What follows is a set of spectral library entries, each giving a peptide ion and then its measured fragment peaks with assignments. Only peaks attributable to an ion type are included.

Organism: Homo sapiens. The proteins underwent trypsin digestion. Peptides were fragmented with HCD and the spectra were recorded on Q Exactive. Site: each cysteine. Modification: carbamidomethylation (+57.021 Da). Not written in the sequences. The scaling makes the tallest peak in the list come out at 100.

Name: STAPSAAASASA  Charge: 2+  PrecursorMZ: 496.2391
<p m="70.066" h="14"/> "imm P"
<p m="90.055" h="16"/> "y1"
<p m="143.081" h="6"/> "int. AA"
<p m="159.076" h="24"/> "y2-H2O"
<p m="161.092" h="13"/> "a2"
<p m="169.097" h="2"/> "int. AP"
<p m="171.076" h="41"/> "b2-H2O"
<p m="177.087" h="100"/> "y2"
<p m="185.092" h="5"/> "int. PS"
<p m="189.086" h="22"/> "b2"
<p m="228.098" h="5"/> "int. SAS-H2O"
<p m="230.114" h="6"/> "y3-H2O"
<p m="238.119" h="4"/> "int. APS-H2O"
<p m="242.113" h="46"/> "b3-H2O"
<p m="246.108" h="2"/> "int. SAS"
<p m="248.124" h="6"/> "y3"
<p m="256.128" h="9"/> "int. APS"
<p m="260.124" h="3"/> "b3"
<p m="301.148" h="4"/> "int. SAAA"
<p m="317.144" h="9"/> "y4-H2O"
<p m="327.167" h="16"/> "int. APSA"
<p m="335.155" h="5"/> "y4"
<p m="388.182" h="5"/> "y5-H2O"
<p m="398.203" h="19"/> "int. PSAAA"
<p m="406.194" h="5"/> "y5"
<p m="485.236" h="7"/> "int. PSAAAS"
<p m="487.247" h="12"/> "a6"
<p m="515.248" h="5"/> "b6"
<p m="568.273" h="6"/> "b7-H2O"
<p m="586.279" h="8"/> "b7"
<p m="639.308" h="6"/> "b8-H2O"
<p m="657.323" h="7"/> "b8"
<p m="714.335" h="20"/> "y9-H2O"
<p m="726.338" h="14"/> "b9-H2O"
<p m="732.353" h="11"/> "y9"
<p m="744.352" h="3"/> "b9"
Probability: 0.99

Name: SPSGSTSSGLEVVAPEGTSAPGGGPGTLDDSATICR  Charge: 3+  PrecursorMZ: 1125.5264
<p m="284.124" h="4"/> "int. PEG"
<p m="335.148" h="12"/> "y2"
<p m="385.171" h="9"/> "int. PEGT"
<p m="448.234" h="4"/> "y3"
<p m="543.240" h="6"/> "int. PEGTSA"
<p m="549.281" h="6"/> "y4"
<p m="596.270" h="6"/> "y11-NH3++"
<p m="653.307" h="12"/> "y12++"
<p m="681.818" h="4"/> "y13++"
<p m="707.352" h="9"/> "y6"
<p m="787.365" h="99"/> "y16++"
<p m="822.377" h="10"/> "y7"
<p m="822.883" h="16"/> "y17++"
<p m="861.392" h="8"/> "b10"
<p m="937.404" h="11"/> "y8"
<p m="945.437" h="4"/> "y20++"
<p m="990.438" h="13"/> "b11"
<p m="1049.474" h="8"/> "y22-H2O++"
<p m="1050.488" h="10"/> "y9"
<p m="1058.484" h="53"/> "y22++"
<p m="1071.491" h="5"/> "b12-H2O"
<p m="1085.495" h="4"/> "y23-NH3++"
<p m="1089.506" h="23"/> "b12"
<p m="1094.005" h="33"/> "y23++"
<p m="1143.537" h="3"/> "y24++"
<p m="1170.568" h="8"/> "b13-H2O"
<p m="1188.576" h="31"/> "b13"
<p m="1241.604" h="14"/> "b14-H2O"
<p m="1259.613" h="52"/> "b14"
<p m="1287.588" h="4"/> "y12-H2O"
<p m="1305.612" h="16"/> "y12"
<p m="1362.632" h="9"/> "y13"
<p m="1419.647" h="5"/> "y14"
<p m="1476.681" h="6"/> "y15"
<p m="1485.691" h="8"/> "b16"
<p m="1573.727" h="100"/> "y16"
<p m="1644.764" h="7"/> "y17"
<p m="1730.817" h="4"/> "b19"
<p m="1731.785" h="5"/> "y18"
<p m="1783.824" h="8"/> "b20-H2O"
<p m="1801.840" h="13"/> "b20"
Probability: 0.99